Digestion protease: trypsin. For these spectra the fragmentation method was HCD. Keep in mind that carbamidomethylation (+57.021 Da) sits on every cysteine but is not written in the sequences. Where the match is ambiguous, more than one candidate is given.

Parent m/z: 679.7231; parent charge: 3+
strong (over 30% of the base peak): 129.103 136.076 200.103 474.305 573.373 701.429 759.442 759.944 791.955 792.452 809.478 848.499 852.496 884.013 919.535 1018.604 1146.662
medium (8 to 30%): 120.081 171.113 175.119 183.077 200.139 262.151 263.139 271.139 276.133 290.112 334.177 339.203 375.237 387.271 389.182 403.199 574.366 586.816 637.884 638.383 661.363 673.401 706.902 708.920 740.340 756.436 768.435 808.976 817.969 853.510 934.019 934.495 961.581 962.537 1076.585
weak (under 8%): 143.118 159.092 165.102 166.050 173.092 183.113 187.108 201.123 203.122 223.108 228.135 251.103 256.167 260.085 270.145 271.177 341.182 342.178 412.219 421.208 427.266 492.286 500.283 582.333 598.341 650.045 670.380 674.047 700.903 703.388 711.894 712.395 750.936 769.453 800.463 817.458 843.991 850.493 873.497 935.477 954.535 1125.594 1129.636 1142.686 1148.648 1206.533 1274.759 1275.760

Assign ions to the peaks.
y1 at 175.119, y2 at 262.151, y3 at 375.237, y4 at 474.305, y5 at 573.373, y6 at 701.429, y7 at 848.499, y8 at 961.581, y9 at 1018.604, y10 at 1146.662, y11 at 1274.759, y11++ at 637.884, y12++ at 673.401, y13++ at 708.920, y14++ at 759.442, y15++ at 808.976, y16++ at 852.496, y17++ at 934.019, y18++ at 962.537, b2 at 171.113, b3 at 334.177, b4 at 421.208, y10-NH3 at 1129.636, y14-NH3++ at 750.936, y15-NH3++ at 800.463, b4-H2O at 403.199, b12-NH3++ at 586.816, a2 at 143.118, parent-NH3+++ at 674.047, int(TA) at 173.092, int(VT-H2O) at 183.113, int(SV) at 187.108, int(AK) at 200.139, int(VT) at 201.123, int(YS-CO) at 223.108, int(QV) at 228.135, int(YS) at 251.103, int(AAK) at 271.177, int(FQ) at 276.133, int(KQGI) at 427.266, imm. F at 120.081, imm. Y at 136.076, y11++ isotope at 638.383, y14++ isotope at 759.944, y11 isotope at 1275.760

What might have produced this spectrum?
LGYSVTAAKQGIFQVVISR
Confidence: 99%